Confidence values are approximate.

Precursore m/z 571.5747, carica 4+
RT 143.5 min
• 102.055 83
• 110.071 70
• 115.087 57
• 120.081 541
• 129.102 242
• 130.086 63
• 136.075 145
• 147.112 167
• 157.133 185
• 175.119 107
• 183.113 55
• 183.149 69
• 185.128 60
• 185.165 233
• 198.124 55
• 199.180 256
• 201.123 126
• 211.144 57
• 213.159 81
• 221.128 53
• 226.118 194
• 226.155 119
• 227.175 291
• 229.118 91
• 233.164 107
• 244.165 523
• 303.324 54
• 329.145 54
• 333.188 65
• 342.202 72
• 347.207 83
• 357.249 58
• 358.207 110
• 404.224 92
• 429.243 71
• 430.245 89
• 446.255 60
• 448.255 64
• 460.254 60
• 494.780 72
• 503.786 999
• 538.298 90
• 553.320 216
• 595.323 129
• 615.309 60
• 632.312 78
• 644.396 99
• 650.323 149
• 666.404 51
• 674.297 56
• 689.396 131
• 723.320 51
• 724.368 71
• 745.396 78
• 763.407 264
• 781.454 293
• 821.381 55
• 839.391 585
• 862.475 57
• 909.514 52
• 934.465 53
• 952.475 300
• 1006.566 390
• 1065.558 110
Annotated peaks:
147.112 y_1
244.165 y_2
357.249 y_3
644.396 y_6
781.454 y_7
909.514 y_8
1006.566 y_9
503.786 y_9^2
553.320 y_10^2
666.404 y_12^2
347.207 b_3
448.255 b_4
595.323 b_5
724.368 b_6
839.391 b_7
952.475 b_8
1065.558 b_9
129.102 y_1-H2O
130.086 y_1-NH3
226.155 y_2-H2O
446.255 y_8-H2O^2
494.780 y_9-H2O^2
183.113 b_2-NH3
430.245 b_4-H2O
821.381 b_7-H2O
934.465 b_8-H2O
183.149 int LP-CO
185.165 int LV-CO
198.124 int PQ-CO
199.180 int LL-CO
201.123 int TV
211.144 int LP
213.159 int LV
226.118 int PQ
227.175 int LL
229.118 int DL
342.202 int DLL
650.323 int PQHSTV
102.055 immonium E
110.071 immonium H
120.081 immonium F
Sequence: KAFTFEDLLLVPQHSTVLPK, firm
Formula: C108H171N25O29
Theoretical neutral mass: 2282.2675 Da
Share of listed intensity explained: 78%
Bond coverage: 15 of 19
Observed mass: 2282.270 Da
Order taken from the database: K1-F3, S15-V17

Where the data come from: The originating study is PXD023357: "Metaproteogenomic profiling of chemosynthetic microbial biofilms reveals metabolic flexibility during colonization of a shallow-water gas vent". Sample details: organism: microbial mat metagenome (Epsilon- and Gammaproteobacteria); material: filamentous microbial biofilm; setting: shallow-water marine gas vent, about 3 m depth; extract: total protein, Laemmli buffer and urea, in-gel trypsin digest; method: label-free nanoLC-MS/MS, C18, Q Exactive HF, data-dependent acquisition. Digestion protease: trypsin.